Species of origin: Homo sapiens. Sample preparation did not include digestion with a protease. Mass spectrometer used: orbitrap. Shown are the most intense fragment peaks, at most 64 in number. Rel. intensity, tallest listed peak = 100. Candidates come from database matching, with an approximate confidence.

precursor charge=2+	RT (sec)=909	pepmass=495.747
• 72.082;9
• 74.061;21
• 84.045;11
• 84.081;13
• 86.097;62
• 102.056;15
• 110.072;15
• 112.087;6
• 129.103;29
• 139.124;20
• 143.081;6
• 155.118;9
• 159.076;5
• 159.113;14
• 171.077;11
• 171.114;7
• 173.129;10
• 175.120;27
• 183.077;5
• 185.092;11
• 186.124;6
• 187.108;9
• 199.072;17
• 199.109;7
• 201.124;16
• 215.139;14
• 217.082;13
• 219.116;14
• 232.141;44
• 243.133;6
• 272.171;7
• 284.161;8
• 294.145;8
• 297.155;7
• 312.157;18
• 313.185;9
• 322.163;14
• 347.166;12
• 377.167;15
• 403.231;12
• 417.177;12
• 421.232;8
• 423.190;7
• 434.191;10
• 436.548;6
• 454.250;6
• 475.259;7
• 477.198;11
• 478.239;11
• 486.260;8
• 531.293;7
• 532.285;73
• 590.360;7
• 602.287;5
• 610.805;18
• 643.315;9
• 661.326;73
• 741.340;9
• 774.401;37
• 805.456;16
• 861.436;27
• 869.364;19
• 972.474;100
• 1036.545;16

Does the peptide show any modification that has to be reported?
No reportable modification.

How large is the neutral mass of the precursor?
It comes to 989.479 Da, via (m/z − 1.00728) × 2.

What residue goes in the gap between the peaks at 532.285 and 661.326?
Spacing 129.041 -> glutamate (E), residue mass 129.043.

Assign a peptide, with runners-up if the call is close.
  ESIEGKDGR	99%

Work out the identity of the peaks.
m/z 84.05: imm(E-H2O)
m/z 84.08: imm(K-NH3)
m/z 86.10: imm(L/I)
m/z 102.06: a1
m/z 112.09: imm(R-NH3)
m/z 173.13: internal SI-CO
m/z 175.12: y1
m/z 186.12: internal GK
m/z 199.07: b2-H2O
m/z 201.12: internal SI
m/z 215.14: internal IE-CO
m/z 217.08: b2
m/z 232.14: y2
m/z 243.13: internal IE
m/z 312.16: b3-H2O
m/z 322.16: y6-H2O++
m/z 347.17: y3
m/z 475.26: y4
m/z 532.29: y5
m/z 643.32: y6-H2O
m/z 661.33: y6
m/z 741.34: b7-H2O
m/z 774.40: y7
m/z 861.44: y8

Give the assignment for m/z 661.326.
Peak m/z 661.326 -> y6: the last 6 residues (EGKDGR), charge 1+.

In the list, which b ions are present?
b2.

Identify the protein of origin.
Lysine-specific demethylase 3B (KDM3B, Q7LBC6), residues 277 to 285.

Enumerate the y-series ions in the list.
y1, y2, y3, y4, y5, y6, y7 and y8.